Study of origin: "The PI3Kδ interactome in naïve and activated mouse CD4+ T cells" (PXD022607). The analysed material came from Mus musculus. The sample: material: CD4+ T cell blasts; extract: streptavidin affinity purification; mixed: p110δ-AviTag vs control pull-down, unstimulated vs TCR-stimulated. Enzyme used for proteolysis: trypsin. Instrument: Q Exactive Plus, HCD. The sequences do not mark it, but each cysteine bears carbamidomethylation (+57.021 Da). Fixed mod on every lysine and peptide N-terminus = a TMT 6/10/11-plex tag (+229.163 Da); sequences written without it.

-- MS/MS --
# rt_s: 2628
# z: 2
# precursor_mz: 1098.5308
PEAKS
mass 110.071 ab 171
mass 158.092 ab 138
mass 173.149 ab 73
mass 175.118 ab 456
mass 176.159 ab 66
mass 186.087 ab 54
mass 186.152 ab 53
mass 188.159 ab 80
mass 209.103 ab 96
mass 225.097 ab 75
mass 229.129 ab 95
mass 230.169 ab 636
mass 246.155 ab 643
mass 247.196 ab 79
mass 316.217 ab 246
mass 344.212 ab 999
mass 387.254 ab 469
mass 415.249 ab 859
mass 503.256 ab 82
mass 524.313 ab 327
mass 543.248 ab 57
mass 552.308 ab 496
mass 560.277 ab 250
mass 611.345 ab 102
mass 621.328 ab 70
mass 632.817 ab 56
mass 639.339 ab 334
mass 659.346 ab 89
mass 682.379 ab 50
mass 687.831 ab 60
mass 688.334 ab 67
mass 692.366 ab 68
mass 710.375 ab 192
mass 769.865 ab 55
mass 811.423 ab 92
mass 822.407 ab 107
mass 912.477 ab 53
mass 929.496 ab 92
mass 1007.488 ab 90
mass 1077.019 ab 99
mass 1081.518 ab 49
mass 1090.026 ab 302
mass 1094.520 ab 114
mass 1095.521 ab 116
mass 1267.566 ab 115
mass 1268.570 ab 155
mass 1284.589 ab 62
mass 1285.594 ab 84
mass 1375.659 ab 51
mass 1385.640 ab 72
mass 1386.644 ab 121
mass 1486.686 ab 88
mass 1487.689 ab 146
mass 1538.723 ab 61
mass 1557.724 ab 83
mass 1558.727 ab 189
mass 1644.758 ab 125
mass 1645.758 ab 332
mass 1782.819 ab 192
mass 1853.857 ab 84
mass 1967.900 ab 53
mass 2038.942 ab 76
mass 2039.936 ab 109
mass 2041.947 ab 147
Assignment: NAHSATTW[Trp->Kynurenin]SGQYVGGAEAR 0.90
Mods: oxidation to kynurenine on W8 | Theoretical neutral mass: 2195.0558 Da | Matched intensity: 82% | Source protein: Streptavidin (P22629) | Species: Streptomyces avidinii | Precursor neutral mass: 2195.047 Da | Order taken from the database: G10-Q11, G15-E17
Peaks accounted for:
110.071  imm(H)
158.092  y1-NH3
175.118  y1
186.087  internal GQ
209.103  internal AH
225.097  internal HS
229.129  y2-NH3
230.169  whole tag
246.155  y2
316.217  a1
344.212  b1
387.254  a2
415.249  b2
503.256  y5
524.313  a3
543.248  y6-NH3
552.308  b3
560.277  y6
611.345  a4
621.328  b4-H2O
639.339  b4
659.346  y7
682.379  a5
687.831  b11++
688.334  b11++ M+1
692.366  b5-H2O
710.375  b5
811.423  b6
822.407  y8
912.477  b7
1007.488  y10
1090.026  parent-NH3++
1094.520  y11
1095.521  y11 M+1
1267.566  y12-NH3
1268.570  y12-NH3 M+1
1284.589  y12
1285.594  y12 M+1
1385.640  y13
1386.644  y13 M+1
1486.686  y14
1487.689  y14 M+1
1557.724  y15
1644.758  y16